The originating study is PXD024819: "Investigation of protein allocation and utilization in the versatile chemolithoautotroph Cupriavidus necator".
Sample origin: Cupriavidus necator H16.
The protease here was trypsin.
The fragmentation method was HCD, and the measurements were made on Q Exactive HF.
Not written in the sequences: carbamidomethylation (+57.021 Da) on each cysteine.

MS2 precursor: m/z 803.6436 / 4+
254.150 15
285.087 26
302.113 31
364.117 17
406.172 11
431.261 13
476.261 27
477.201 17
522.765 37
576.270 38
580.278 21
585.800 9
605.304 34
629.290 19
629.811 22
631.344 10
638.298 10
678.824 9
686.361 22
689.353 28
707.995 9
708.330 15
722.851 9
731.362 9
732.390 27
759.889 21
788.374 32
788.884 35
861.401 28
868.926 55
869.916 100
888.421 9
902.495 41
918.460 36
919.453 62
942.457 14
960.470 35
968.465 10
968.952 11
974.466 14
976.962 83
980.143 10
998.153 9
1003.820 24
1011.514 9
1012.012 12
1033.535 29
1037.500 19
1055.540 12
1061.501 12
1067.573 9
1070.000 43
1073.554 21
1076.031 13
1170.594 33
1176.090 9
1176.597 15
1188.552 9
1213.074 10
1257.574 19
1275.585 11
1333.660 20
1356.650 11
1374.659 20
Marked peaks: 431.261 y4; 631.344 y6; 732.390 y7; 902.495 y9; 1033.535 y10; 1170.594 y11; 585.800 y11++; 1333.660 y12; 731.362 y13++; 869.916 y15++; 580.278 y15+++; 919.453 y16++; 976.962 y17++; 1070.000 y18++; 576.270 b5; 689.353 b6; 960.470 b9; 1073.554 b10; 1374.659 b12; 722.851 y13-NH3++; 861.401 y15-NH3++; 942.457 b9-H2O; 1055.540 b10-H2O; 1356.650 b12-H2O; 302.113 WD internal; 364.117 DTM[Oxidation] internal; 406.172 YNQ internal; 477.201 DTM[Oxidation]I internal
Call: LVDTM[Oxidation]IVDGLWDVYNQYHMGITAENVAK, possible / LVDTM[Oxidation]LVDGLWDVYNQYHMGITAENVAK, possible
The sequence fits with Ile and with Leu.
Likely co-fragmented peptide: VTAFDSTHTVESVVMSFIVNRPADEPGFR, 4+, precursor 802.90. Ions: 476.261 y4; 605.304 y5; 888.421 y8; 1188.552 b11; 1275.585 b12